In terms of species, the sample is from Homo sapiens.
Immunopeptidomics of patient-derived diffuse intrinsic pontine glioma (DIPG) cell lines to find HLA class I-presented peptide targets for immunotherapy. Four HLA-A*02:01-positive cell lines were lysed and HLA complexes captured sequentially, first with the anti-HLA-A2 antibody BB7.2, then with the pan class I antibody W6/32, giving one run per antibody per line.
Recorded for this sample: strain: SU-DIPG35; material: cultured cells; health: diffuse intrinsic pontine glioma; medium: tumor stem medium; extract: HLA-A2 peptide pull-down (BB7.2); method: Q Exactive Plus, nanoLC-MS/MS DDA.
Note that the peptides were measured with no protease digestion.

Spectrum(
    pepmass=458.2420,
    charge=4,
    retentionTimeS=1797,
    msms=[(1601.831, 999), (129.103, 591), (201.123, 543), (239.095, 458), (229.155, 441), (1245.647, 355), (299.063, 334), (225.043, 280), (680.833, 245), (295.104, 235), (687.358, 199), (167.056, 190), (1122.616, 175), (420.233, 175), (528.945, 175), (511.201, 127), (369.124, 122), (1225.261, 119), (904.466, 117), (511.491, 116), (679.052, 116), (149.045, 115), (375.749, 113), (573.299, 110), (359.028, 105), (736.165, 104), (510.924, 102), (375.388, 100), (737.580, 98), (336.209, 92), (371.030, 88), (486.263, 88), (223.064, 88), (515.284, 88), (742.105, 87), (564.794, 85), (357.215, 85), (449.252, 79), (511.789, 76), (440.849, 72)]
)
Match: DIKLDSEDKDKEGKPL (confidence 90%)
Molecular formula: C78H132N20O30 | Calculated monoisotopic mass: 1828.9418 Da | Error: -1.6 ppm | Intensity explained: 37% | Cleavages seen: 6 of 15 | Organism: Homo sapiens
Matched peaks:
1601.83,b14
201.12,a2
229.16,y2
1245.65,y11
680.83,y12++
336.21,y6++
515.28,y9++
357.22,b3
449.25,y8-NH3++